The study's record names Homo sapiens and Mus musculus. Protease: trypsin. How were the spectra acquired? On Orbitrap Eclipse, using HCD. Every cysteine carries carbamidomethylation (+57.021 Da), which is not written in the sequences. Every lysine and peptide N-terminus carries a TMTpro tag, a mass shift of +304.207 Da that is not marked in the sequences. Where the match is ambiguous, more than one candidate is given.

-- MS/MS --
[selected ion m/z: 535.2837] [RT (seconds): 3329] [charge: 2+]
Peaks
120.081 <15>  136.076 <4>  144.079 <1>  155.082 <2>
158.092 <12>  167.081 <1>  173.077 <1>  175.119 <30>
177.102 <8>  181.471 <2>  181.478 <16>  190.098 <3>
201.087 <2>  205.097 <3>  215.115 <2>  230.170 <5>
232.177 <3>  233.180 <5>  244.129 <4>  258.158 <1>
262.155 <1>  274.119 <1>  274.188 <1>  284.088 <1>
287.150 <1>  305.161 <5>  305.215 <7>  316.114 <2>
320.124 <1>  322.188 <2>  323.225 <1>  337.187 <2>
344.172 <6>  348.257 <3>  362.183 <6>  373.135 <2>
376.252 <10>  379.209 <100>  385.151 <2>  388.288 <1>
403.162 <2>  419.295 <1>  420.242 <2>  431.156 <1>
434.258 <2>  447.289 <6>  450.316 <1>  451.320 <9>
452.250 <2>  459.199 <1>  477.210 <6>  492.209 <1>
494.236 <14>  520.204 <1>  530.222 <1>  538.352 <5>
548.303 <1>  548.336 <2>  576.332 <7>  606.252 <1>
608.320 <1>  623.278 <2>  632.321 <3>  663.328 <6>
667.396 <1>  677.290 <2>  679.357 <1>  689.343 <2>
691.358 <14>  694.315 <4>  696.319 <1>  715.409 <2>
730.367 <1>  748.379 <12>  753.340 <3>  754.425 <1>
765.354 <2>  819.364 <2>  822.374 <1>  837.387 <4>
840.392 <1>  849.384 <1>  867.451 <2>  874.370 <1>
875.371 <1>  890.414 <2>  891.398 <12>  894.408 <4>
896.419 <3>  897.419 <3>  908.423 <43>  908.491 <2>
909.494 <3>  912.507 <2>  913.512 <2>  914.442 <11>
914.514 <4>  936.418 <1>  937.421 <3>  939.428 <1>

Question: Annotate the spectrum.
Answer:
  175.119 y1 +R
  322.188 y2 +F
  379.209 y3 +G
  494.236 y4 +D
  623.278 y5 +E
  694.315 y6 +A
  376.252 b1 +A
  447.289 b2 +A
  576.332 b3 +E
  691.358 b4 +D
  748.379 b5 +G
  158.092 y1-NH3
  305.161 y2-NH3
  362.183 y3-NH3
  477.210 y4-NH3
  606.252 y5-NH3
  677.290 y6-NH3
  730.367 b5-H2O
  348.257 a1
  419.295 a2
  548.336 a3
  177.102 internal-GF-CO
  201.087 internal-AE
  205.097 internal-GF
  316.114 internal-AED
  320.124 internal-DGF
  373.135 internal-AEDG
  120.081 immonium F
  305.215 intact tag

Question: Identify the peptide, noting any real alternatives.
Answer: AAEDGFR
Match confidence: very high, 99%
Other contenders: none close

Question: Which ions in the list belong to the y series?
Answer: y1, y2, y3, y4, y5 and y6.

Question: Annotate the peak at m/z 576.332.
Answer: Ion b3 is the peak at m/z 576.332: the first 3 residues (AAE), charge 1+.

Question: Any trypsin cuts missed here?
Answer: None.

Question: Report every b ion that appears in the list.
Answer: b1, b2, b3, b4 and b5.